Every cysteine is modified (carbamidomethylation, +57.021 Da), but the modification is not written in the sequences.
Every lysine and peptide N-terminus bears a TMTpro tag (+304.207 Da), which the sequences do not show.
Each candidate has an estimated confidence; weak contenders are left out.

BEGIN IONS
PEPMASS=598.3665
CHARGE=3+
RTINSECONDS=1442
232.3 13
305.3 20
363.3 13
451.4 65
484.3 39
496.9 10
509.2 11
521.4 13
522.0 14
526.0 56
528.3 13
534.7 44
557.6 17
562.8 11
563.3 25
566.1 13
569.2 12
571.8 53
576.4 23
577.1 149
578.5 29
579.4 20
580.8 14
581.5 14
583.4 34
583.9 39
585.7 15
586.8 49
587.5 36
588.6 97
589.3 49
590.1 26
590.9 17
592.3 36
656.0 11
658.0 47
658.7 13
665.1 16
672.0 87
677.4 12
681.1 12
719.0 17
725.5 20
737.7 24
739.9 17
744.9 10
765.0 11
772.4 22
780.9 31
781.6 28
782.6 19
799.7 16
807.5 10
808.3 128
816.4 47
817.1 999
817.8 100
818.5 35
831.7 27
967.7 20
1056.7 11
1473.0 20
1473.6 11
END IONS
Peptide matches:
1. KTETHHK - 0.98
Explained intensity: 15%
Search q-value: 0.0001
From protein: Histone H2A type 1-K (H2ac15, Q8CGP7)
Taxon: Mus musculus
Precursor neutral mass: 1792.078 Da
Order taken from the database: T2-E3
Fragment matches:
mz,ion
451.4,y1
484.3,b3++
526.0,b4-H2O++
534.7,b4++
588.6,y2
672.0,b6++
725.5,y3
737.7,b1

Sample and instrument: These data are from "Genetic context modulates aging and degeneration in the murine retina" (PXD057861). The sample material stems from Mus musculus. Protease: trypsin. Run on Orbitrap Eclipse, fragmented with CID. Low-resolution MS/MS; allow 0.5 m/z on fragment masses.